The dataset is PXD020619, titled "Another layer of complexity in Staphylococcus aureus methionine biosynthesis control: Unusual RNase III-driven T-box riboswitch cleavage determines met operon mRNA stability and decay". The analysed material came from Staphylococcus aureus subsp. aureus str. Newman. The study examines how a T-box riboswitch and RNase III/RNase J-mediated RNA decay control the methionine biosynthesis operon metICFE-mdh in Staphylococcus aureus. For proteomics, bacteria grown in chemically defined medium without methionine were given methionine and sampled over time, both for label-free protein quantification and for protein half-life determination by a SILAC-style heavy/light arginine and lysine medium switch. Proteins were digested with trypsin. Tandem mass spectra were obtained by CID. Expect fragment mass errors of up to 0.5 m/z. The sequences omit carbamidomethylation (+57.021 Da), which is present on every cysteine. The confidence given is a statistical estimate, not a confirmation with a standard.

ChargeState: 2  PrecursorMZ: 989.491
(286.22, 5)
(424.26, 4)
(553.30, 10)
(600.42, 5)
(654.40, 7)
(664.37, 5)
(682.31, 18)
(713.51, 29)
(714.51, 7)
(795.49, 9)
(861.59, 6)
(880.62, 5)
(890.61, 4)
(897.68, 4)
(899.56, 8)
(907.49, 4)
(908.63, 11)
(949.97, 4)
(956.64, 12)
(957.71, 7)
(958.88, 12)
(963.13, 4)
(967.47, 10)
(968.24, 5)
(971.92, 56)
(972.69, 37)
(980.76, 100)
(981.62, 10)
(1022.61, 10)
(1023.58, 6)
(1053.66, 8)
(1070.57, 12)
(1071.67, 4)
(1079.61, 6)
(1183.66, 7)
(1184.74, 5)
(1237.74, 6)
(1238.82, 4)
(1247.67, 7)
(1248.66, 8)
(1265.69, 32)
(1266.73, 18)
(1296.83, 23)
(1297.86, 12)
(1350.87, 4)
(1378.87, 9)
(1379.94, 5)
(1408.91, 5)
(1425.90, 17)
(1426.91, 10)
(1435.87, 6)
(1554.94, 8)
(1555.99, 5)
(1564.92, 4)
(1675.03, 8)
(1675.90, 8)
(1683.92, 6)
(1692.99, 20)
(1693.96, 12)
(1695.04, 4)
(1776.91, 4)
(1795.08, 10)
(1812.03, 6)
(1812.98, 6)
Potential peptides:
  R(+10)QEEELLNGGEIGQETR(+10) - almost certain
Formula: C67[13C]12H132N18[15N]8O32; Monoisotopic mass: 1976.9666 Da; Matched intensity: 75%; From protein: Aspartyl/glutamyl-tRNA(Asn/Gln) amidotransferase subunit B (gatB, A6QIC7); Position in protein: 230-246; Taxon: Staphylococcus aureus; Neutral mass: 1976.967 Da; Stretches of unproven order: G10-E11, Q14-E15, T16-R17
Fragment annotation:
(286.22, 5) [y2]
(424.26, 4) [b3]
(553.30, 10) [b4]
(600.42, 5) [y5]
(654.40, 7) [a5]
(664.37, 5) [b5-H2O]
(682.31, 18) [b5]
(713.51, 29) [y6]
(714.51, 7) [y6 M+1]
(795.49, 9) [b6]
(861.59, 6) [?]
(880.62, 5) [a7]
(890.61, 4) [b7-H2O]
(897.68, 4) [?]
(899.56, 8) [y8]
(907.49, 4) [?]
(908.63, 11) [b7]
(949.97, 4) [?]
(956.64, 12) [y9]
(957.71, 7) [y9 M+1]
(958.88, 12) [?]
(963.13, 4) [?]
(967.47, 10) [?]
(968.24, 5) [?]
(971.92, 56) [?]
(972.69, 37) [?]
(980.76, 100) [parent-H2O^2]
(981.62, 10) [?]
(1022.61, 10) [b8]
(1023.58, 6) [b8 M+1]
(1053.66, 8) [y10-NH3]
(1070.57, 12) [y10]
(1071.67, 4) [y10 M+1]
(1079.61, 6) [b9]
(1183.66, 7) [y11]
(1184.74, 5) [y11 M+1]
(1237.74, 6) [a11]
(1238.82, 4) [?]
(1247.67, 7) [b11-H2O]
(1248.66, 8) [b11-NH3]
(1265.69, 32) [b11]
(1266.73, 18) [b11 M+1]
(1296.83, 23) [y12]
(1297.86, 12) [y12 M+1]
(1350.87, 4) [a12]
(1378.87, 9) [b12]
(1379.94, 5) [b12 M+1]
(1408.91, 5) [y13-NH3]
(1425.90, 17) [y13]
(1426.91, 10) [y13 M+1]
(1435.87, 6) [b13]
(1554.94, 8) [y14]
(1555.99, 5) [y14 M+1]
(1564.92, 4) [?]
(1675.03, 8) [b15-H2O]
(1675.90, 8) [?]
(1683.92, 6) [y15]
(1692.99, 20) [b15]
(1693.96, 12) [b15 M+1]
(1695.04, 4) [?]
(1776.91, 4) [b16-NH3]
(1795.08, 10) [?]
(1812.03, 6) [y16]
(1812.98, 6) [y16 M+1]